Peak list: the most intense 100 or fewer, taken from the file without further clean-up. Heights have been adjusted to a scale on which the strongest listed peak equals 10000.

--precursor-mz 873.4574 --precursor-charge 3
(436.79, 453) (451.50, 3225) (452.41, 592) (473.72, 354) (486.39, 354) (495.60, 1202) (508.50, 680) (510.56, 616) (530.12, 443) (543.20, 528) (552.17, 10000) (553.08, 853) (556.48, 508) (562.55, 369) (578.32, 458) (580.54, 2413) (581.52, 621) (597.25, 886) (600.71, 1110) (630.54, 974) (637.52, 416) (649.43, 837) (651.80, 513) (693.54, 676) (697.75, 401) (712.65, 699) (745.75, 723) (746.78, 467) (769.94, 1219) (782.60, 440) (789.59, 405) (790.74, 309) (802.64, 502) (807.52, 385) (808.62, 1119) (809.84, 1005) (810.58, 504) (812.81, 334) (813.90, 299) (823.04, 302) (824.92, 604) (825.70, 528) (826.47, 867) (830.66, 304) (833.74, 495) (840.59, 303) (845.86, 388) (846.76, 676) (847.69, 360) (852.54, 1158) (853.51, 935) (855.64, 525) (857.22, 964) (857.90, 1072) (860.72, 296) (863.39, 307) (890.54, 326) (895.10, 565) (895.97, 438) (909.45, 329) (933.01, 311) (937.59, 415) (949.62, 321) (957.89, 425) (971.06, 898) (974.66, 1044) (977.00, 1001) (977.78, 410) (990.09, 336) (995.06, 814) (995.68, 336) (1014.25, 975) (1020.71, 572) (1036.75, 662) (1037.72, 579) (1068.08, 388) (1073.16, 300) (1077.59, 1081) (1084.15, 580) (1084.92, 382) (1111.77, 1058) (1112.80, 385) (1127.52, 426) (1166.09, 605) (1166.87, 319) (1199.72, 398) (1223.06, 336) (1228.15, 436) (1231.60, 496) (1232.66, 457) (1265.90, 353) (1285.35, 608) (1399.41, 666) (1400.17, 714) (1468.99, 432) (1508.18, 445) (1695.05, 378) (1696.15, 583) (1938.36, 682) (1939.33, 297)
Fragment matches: y(5) = 630.54, y(7) = 860.72, y(8) = 974.66, y(9) = 1111.77, y(12) = 1468.99, b(5) = 789.59, b(9) = 1265.90, b(11) = 1508.18, b(15)^2 = 995.06, b(7)-NH3 = 1020.71, y(9) iso1 = 1112.80
Candidate: [+304.2071]-VNGTITFIDEIHNDDGVWLR
P(correct): 90%
Runners-up: none found
Mods: a TMTpro tag on the N-terminus | Formula: C111[13C]7H181N29[15N]2O36 | Calculated mass: 2617.3461 Da | Mass error: +1.6 ppm | Intensity explained: 9% | Bonds covered: 7 of 19 | Source protein: E3 ubiquitin-protein ligase MYCBP2 (MYCBP2, O75592) | Measured neutral mass: 2617.350 Da

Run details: Biological source: Homo sapiens. Cleavage enzyme: trypsin. Method used for fragmentation: CID. The fragment scans are low resolution (about ±0.5 m/z).